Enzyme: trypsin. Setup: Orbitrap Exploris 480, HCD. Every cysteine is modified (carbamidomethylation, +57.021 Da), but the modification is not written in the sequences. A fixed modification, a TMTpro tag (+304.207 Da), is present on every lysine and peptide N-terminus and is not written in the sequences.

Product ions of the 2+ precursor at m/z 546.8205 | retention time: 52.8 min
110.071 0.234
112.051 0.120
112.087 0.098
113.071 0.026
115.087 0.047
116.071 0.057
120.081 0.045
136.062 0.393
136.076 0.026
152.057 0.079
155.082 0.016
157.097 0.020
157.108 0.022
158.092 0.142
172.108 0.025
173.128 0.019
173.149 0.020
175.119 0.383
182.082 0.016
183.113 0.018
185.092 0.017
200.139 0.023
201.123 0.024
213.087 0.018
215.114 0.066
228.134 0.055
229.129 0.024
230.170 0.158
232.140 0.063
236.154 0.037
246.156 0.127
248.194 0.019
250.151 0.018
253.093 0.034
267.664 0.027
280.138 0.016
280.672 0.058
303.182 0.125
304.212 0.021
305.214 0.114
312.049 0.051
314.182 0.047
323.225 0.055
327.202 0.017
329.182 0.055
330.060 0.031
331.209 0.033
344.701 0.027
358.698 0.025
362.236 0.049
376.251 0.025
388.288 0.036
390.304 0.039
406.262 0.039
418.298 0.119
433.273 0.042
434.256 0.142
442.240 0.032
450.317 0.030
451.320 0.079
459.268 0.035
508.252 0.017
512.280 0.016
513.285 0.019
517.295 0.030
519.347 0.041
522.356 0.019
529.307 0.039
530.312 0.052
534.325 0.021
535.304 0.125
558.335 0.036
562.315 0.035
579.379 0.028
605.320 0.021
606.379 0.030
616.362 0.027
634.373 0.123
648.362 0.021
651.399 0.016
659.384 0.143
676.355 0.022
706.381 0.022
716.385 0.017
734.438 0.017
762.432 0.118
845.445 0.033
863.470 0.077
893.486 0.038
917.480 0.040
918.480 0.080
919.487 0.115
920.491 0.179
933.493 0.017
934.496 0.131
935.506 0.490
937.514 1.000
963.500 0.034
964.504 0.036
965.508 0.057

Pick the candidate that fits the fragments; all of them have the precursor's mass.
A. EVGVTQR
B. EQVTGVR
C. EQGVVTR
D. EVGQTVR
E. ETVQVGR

E

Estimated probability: 99%
Assignments: 112.087 imm R-NH3; 157.108 y1-H2O; 158.092 y1-NH3; 175.119 y1; 215.114 y2-NH3; 232.140 y2; 305.214 cleaved tag; 314.182 y3-NH3; 327.202 internal VQV; 329.182 internal TVQ; 331.209 y3; 406.262 a1; 434.256 b1; 442.240 y4-NH3; 459.268 y4; 517.295 b2-H2O; 535.304 b2; 558.335 y5; 606.379 a3; 616.362 b3-H2O; 634.373 b3; 659.384 y6; 734.438 a4; 762.432 b4